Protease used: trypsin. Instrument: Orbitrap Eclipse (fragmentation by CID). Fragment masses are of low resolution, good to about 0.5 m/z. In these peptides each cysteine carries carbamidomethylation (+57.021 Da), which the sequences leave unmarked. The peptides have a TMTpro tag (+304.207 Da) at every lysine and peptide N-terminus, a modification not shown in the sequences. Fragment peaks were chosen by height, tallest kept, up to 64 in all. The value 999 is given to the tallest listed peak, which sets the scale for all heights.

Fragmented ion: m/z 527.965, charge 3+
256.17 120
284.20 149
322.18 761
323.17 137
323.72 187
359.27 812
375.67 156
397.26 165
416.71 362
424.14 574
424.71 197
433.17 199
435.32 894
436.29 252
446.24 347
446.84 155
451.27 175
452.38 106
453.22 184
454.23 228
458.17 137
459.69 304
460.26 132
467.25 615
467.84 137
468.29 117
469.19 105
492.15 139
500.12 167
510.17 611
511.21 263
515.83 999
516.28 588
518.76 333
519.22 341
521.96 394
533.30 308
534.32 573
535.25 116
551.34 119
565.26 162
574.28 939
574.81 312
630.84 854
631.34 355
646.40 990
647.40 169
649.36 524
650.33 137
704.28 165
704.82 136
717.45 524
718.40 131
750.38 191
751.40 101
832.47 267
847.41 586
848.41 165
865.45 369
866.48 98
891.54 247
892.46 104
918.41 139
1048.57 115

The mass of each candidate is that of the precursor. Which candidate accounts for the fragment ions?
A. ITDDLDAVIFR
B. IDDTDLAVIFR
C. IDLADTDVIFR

Answer: C
Count of matched b and y ions: 5 for A, 8 for B and 14 for C.

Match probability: 99%
Peak labels:
y2: 322.18
y3: 435.32
y4: 534.32
y5: 649.36
y6: 750.38
y6^2: 375.67
y7: 865.45
y7^2: 433.17
b2: 533.30
b3: 646.40
b4: 717.45
b5: 832.47
b5^2: 416.71
b6^2: 467.25
b7: 1048.57
b8^2: 574.28
b9^2: 630.84
y8-H2O: 918.41
b7-H2O^2: 515.83
b8-H2O^2: 565.26
precursor-H2O^3: 521.96
y3 M+1: 436.29
y4 M+1: 535.25
b3 M+1: 647.40
y5 M+1: 650.33
b4 M+1: 718.40
y6 M+1: 751.40
y7 M+1: 866.48